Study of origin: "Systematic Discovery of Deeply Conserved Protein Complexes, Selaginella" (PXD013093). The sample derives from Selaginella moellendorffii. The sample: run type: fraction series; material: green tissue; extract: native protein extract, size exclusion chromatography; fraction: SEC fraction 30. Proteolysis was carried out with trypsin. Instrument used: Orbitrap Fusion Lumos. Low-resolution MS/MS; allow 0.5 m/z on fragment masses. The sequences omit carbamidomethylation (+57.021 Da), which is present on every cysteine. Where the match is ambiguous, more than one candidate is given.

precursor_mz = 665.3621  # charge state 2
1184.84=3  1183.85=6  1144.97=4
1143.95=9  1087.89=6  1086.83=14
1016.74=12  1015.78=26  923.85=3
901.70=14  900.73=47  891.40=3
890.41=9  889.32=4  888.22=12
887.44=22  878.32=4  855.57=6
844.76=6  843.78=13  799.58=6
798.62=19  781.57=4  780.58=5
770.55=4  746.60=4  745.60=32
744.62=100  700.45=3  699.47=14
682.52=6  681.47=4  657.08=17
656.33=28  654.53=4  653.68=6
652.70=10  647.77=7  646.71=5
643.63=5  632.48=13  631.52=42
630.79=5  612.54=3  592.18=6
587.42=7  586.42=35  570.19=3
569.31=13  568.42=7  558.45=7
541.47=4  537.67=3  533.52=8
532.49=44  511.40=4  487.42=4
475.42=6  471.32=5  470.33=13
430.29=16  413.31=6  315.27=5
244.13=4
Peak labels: y(5) = 475.42, y(6) = 532.49, y(7) = 631.52, y(8) = 744.62, y(9) = 843.78, y(10) = 900.73, y(11) = 1015.78, y(12) = 1086.83, y(13) = 1143.95, b(2) = 244.13, b(3) = 315.27, b(4) = 430.29, b(5) = 487.42, b(6) = 586.42, b(7) = 699.47, b(8) = 798.62, b(9) = 855.57, b(13) = 1183.85, b(5)-NH3 = 470.33, b(6)-H2O = 568.42, b(7)-H2O = 681.47, b(8)-H2O = 780.58, a(6) = 558.45, a(8) = 770.55, precursor-H2O^2 = 656.33, b(5)-NH3 M+1 = 471.32, y(6) M+1 = 533.52, b(6) M+1 = 587.42, y(7) M+1 = 632.48, b(7) M+1 = 700.45, y(8) M+1 = 745.60, b(8) M+1 = 799.58, y(9) M+1 = 844.76, y(10) M+1 = 901.70, y(11) M+1 = 1016.74, y(12) M+1 = 1087.89, y(13) M+1 = 1144.97, b(13) M+1 = 1184.84
Candidate: WGADGVIVGSAAVK (prob. 99%)
Formula: C60H96N16O18
Calculated mass: 1328.7089 Da
Explained intensity: 78%
Backbone bonds with an ion: 10 of 13
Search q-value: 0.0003
Neutral mass: 1328.710 Da
Residues the ladder does not order: S10-V13